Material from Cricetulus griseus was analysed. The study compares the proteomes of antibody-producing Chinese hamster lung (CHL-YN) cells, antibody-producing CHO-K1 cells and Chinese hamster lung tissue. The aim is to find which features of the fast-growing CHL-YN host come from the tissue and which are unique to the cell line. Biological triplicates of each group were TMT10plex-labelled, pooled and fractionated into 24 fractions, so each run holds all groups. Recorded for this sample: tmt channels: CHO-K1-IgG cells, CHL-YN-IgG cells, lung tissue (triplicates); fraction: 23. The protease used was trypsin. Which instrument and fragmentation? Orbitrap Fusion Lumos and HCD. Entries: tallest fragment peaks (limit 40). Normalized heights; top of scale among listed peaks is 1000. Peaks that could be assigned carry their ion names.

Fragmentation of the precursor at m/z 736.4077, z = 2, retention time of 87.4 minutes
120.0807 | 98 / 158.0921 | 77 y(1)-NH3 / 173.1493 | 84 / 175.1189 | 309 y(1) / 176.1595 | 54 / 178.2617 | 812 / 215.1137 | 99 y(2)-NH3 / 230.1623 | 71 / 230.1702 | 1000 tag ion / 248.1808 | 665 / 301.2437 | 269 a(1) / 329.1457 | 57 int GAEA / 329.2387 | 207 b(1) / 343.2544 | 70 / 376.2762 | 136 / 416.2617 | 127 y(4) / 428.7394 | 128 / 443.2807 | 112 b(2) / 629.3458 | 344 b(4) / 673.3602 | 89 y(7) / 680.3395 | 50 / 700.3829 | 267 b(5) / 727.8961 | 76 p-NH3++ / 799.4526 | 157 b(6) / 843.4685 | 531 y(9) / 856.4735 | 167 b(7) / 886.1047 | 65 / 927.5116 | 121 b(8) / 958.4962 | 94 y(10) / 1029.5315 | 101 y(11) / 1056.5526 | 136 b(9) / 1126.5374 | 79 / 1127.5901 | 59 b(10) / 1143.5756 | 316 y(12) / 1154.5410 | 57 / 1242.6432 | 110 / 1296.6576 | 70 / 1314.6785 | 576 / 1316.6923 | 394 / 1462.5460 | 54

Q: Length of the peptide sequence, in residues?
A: It has 13 residues.

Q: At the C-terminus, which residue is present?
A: R, arginine.

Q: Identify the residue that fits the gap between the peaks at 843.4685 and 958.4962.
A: Taking the difference yields 115.0277, in agreement with aspartate (D), residue mass 115.0269.

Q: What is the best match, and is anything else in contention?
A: [+229.1629]-VNADAVGAEALGR
Certainty: secure

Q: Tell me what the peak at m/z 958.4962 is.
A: That peak, m/z 958.4962, is y(10): the last 10 residues (DAVGAEALGR), charge 1+.

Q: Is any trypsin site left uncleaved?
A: None present.

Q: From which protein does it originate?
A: Olfactory receptor 52Z1-like protein (H671_3g10101, A0A061I7G5), residues 19 to 31; it is shared, with other genes numbering 2.

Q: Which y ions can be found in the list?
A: y1, y4, y7, y9, y10, y11 and y12.